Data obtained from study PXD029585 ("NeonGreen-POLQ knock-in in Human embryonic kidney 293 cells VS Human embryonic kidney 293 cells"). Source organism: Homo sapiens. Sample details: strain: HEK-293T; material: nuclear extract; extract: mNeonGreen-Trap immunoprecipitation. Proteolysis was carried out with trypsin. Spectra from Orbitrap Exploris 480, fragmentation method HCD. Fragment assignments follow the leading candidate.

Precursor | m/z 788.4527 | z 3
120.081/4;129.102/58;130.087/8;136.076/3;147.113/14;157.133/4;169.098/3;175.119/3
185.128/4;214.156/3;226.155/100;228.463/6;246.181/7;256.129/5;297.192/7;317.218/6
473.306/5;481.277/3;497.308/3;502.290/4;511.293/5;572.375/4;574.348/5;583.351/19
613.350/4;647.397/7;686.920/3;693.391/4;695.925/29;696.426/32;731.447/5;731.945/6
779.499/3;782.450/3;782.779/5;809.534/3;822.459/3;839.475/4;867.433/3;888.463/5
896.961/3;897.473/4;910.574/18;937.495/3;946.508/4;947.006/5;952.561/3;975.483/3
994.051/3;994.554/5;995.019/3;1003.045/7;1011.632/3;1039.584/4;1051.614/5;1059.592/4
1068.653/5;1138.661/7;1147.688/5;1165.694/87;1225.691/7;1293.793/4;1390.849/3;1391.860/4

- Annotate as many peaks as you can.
  147.113 = y1 +K | 246.181 = y2 +V | 809.534 = y7 | 1051.614 = y10 +GGQ | 839.475 = b7 | 952.561 = b8 +L | 1039.584 = b9 +S | 1138.661 = b10 +V | 1225.691 = b11 +S | 613.350 = b11++ | 896.961 = b17++ | 946.508 = b18++ +V | 1003.045 = b19++ +L | 1059.592 = b20++ +L | 129.102 = y1-H2O | 130.087 = y1-NH3 | 822.459 = b7-NH3 | 511.293 = b9-H2O++ | 888.463 = b17-NH3++ | 937.495 = b18-H2O++ | 994.051 = b19-H2O++ | 214.156 = a2 | 782.450 = prec-H2O+++ | 782.779 = prec-NH3+++ | 947.006 = b18++ isotope | 994.554 = b19-H2O++ isotope

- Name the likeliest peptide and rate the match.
  1. QLENRVVLSVSSGGQHTVLLVK: 0.99

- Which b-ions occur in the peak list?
  b7, b8, b9, b10, b11, b17, b18, b19 and b20.